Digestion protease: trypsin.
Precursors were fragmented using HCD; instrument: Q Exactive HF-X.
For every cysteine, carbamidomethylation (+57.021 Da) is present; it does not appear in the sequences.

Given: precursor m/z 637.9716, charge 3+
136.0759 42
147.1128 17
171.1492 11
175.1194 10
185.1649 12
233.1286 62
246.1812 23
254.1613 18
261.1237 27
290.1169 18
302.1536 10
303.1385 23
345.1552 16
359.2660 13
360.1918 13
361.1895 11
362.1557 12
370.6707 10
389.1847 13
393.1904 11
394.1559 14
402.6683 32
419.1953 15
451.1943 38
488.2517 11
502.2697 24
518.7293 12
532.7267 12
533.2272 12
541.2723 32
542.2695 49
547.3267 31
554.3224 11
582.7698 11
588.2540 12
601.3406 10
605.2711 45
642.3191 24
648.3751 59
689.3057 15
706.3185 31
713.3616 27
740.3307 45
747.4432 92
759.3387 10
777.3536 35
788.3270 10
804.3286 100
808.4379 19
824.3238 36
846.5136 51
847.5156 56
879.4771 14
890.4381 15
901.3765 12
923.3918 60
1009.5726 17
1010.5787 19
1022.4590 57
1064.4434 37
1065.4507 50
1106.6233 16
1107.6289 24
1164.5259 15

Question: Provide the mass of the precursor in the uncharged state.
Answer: Taking the proton mass 1.00728 off the m/z and then multiplying by 3 gives 1910.893 Da.

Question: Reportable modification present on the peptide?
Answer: Yes: oxidation on M4 and oxidation on M16.

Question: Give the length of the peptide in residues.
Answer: Its length is 17 residues.

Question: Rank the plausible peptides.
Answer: KGNM(+15.99)DFDVVIATPDAM(+15.99)R
Confidence: near certain

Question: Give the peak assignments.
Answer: 175.1194 y1, 393.1904 y3, 605.2711 y5, 303.1385 y5++, 706.3185 y6, 777.3536 y7, 389.1847 y7++, 890.4381 y8, 824.3238 b7, 923.3918 b8, 1022.4590 b9, 541.2723 y5-CH4SO, 642.3191 y6-CH4SO, 713.3616 y7-CH4SO, 759.3387 y7-H2O

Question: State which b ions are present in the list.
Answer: b7, b8 and b9.

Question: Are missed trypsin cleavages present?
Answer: Yes: after K1 (1 in all).

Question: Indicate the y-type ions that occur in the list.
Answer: y1, y3, y5, y6, y7 and y8.

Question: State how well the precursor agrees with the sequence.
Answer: theoretical_mz=637.9695; error=+3.3 ppm.